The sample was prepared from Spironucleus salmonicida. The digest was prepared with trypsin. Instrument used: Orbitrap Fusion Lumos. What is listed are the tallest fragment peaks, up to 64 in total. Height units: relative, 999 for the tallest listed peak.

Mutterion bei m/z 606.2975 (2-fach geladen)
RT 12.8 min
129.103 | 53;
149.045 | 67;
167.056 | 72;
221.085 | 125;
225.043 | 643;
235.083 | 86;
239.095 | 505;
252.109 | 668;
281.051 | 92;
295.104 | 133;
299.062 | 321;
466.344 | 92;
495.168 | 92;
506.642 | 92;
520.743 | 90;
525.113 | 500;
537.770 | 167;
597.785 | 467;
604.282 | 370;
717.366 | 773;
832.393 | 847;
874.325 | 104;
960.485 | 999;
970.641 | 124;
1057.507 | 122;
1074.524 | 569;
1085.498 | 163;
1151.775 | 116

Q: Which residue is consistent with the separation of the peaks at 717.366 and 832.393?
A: Taking the difference yields 115.027, in agreement with aspartate (D), residue mass 115.027.

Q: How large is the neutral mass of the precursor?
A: In daltons, 1210.580, from (m/z − 1.00728) × 2.

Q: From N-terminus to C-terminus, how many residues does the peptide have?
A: Its length is 10 residues.

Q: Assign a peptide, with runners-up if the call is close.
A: HNKDISNNNR
Confidence: 0.99

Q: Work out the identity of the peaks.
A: 604.282 -> y5, 717.366 -> y6, 832.393 -> y7, 960.485 -> y8, 1074.524 -> y9, 537.770 -> y9++, 252.109 -> b2, 1057.507 -> y9-NH3, 235.083 -> b2-NH3, 597.785 -> p-NH3++

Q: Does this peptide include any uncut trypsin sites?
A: The chain stayed uncut after K3, which makes 1.